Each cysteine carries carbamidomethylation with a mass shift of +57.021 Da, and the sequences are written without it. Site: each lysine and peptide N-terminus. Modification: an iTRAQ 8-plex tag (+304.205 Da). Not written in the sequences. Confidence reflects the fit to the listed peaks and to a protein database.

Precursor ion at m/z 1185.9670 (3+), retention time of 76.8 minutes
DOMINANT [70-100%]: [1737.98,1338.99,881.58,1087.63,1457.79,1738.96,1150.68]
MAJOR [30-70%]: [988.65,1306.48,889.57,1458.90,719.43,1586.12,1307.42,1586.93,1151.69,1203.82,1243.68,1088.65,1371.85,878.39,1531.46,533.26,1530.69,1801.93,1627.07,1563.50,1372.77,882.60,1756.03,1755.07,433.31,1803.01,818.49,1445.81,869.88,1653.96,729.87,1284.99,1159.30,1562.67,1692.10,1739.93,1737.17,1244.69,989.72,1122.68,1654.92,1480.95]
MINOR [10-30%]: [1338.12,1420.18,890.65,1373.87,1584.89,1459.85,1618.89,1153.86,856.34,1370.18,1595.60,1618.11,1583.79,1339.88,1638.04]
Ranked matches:
#1 QGLYDRLPPLPVTPGM(ox)EGAGVVVAVGEGVSDR (fairly confident)
Theoretical neutral mass: 3554.8710 Da; Bonds covered: 14 of 31; Protein match: Synaptic vesicle membrane protein VAT-1 homolog (Vat1, Q3MIE4)
Assignments: 533.26 (y5); 719.43 (y7); 818.49 (y8); 889.57 (y9); 988.65 (y10); 1087.63 (y11); 1243.68 (y13); 1371.85 (y15); 1801.93 (y19); 1203.82 (y25^2); 1338.12 (y27^2); 1562.67 (y31^2); 433.31 (b1); 881.58 (b5); 1150.68 (b7); 1457.79 (b10); 1653.96 (b12); 1755.07 (b13); 878.39 (b13^2); 1284.99 (b22^2); 1370.18 (b24^2); 882.60 (b5 M+1); 890.65 (y9 M+1); 989.72 (y10 M+1); 1088.65 (y11 M+1); 1151.69 (b7 M+1); 1244.69 (y13 M+1); 1372.77 (y15 M+1); 1458.90 (b10 M+1); 1654.92 (b12 M+1); 1756.03 (b13 M+1); 1803.01 (y19 M+1)

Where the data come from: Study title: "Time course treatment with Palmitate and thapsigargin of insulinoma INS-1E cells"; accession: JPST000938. The sample analysed here came from Rattus rattus. The sample: material: INS-1E insulinoma cells; strain: INS-1E. Digestion was done with trypsin. The instrument in this experiment was LTQ Orbitrap Velos; ions were fragmented by CID. Fragment masses are of low resolution, good to about 0.5 m/z.